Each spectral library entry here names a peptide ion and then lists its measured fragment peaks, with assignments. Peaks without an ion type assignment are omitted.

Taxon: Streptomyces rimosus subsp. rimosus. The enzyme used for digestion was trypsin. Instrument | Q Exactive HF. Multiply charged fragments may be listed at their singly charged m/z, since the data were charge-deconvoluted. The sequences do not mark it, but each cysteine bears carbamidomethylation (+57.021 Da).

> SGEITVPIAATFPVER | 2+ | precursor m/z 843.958
120.081	5	imm. F
145.061	3	b(2)
175.120	12	y(1)
185.129	3	internal-IA
197.130	4	internal-VP
201.124	3	internal-TV
215.140	3	internal-IT
274.104	12	b(3)
300.154	3	internal-GEI
387.188	4	b(4)
470.226	10	b(5)-H2O
488.241	4	b(5)
500.288	3	y(4)
569.296	5	b(6)-H2O
587.299	3	b(6)
890.476	5	y(8)
1100.614	100	y(10)
1199.682	5	y(11)
1300.728	8	y(12)
Conf.: almost certain

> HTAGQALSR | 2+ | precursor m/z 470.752
86.097	3	imm. L/I
101.072	7	imm. Q
110.072	100	imm. H
175.120	15	y(1)
211.120	7	a(2)
239.114	16	b(2)
446.273	3	y(4)
631.352	8	y(6)
702.391	30	y(7)
803.439	24	y(8)
940.498	13	precursor
Conf.: almost certain

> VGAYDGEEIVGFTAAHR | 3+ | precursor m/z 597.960
129.103	18	a(2)
136.076	37	imm. Y
157.098	27	b(2)
175.119	27	y(1)
187.072	8	internal-GE
213.161	5	internal-IV
228.135	13	b(3)
279.098	6	internal-YD
316.114	6	internal-GEE
383.218	11	y(3)
431.142	11	internal-DGEE
454.255	14	y(4)
555.302	24	y(5)
702.374	13	y(6)
759.392	100	y(7)
821.330	9	b(8)
858.461	64	y(8)
971.548	17	y(9)
1100.582	7	y(10)
Conf.: almost certain

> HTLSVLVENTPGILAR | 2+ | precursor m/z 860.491
175.120	48	y(1)
239.115	98	b(2)
246.157	57	y(2)
268.166	29	internal-PGI
352.200	14	b(3)
421.226	15	b(4)-H2O
439.230	17	b(4)
520.290	36	b(5)-H2O
538.302	16	b(5)
626.406	25	y(6)
651.386	19	b(6)
727.444	15	y(7)
841.493	41	y(8)
970.536	65	y(9)
1069.604	82	y(10)
1182.689	99	y(11)
1281.764	34	y(12)
1368.790	72	y(13)
1481.875	100	y(14)
1582.929	20	y(15)
Conf.: almost certain